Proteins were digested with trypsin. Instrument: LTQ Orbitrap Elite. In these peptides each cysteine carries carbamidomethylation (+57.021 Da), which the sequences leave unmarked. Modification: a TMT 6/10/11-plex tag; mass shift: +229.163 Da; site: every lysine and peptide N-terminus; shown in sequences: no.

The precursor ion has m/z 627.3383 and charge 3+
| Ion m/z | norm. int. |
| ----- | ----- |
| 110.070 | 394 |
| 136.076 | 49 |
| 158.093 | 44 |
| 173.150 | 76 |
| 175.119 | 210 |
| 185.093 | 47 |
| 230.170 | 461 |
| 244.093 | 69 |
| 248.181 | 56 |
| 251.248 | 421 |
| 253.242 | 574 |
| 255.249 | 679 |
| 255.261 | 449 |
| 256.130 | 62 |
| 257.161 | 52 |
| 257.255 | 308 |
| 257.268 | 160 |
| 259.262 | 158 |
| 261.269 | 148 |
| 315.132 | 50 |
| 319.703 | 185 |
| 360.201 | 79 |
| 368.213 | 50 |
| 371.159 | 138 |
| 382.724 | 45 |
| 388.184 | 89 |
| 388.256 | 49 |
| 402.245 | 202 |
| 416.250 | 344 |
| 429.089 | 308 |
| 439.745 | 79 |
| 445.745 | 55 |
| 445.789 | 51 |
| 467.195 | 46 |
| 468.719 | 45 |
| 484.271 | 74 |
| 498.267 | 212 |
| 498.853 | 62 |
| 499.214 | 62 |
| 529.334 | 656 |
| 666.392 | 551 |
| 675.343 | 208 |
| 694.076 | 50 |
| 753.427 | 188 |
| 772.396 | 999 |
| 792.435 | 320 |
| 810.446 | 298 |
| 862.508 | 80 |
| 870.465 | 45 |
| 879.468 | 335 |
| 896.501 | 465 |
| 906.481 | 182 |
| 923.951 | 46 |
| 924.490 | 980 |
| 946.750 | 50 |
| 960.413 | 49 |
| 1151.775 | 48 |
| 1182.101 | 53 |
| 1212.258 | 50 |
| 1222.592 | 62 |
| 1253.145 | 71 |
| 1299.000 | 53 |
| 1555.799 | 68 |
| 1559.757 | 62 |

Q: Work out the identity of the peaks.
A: 175.119 y1 +R | 402.245 y3 +QV | 675.343 y6 +SAD | 772.396 y7 +P | 416.250 b1 +W | 529.334 b2 +I | 666.392 b3 +H | 753.427 b4 +S | 810.446 b5 +G | 924.490 b6 +N | 498.267 b7++ +A | 158.093 y1-NH3 | 257.161 y2-NH3 | 368.213 b4-H2O++ | 792.435 b5-H2O | 906.481 b6-H2O | 388.256 a1 | 896.501 a6 | 185.093 internal PS | 244.093 internal DQ | 256.130 internal PSA | 315.132 internal ADQ | 371.159 internal PSAD | 499.214 internal PSADQ | 110.070 Imm-H | 230.170 cleaved tag

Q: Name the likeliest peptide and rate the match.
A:
1) WIHSGNAIPSADQVR - almost certain, 99%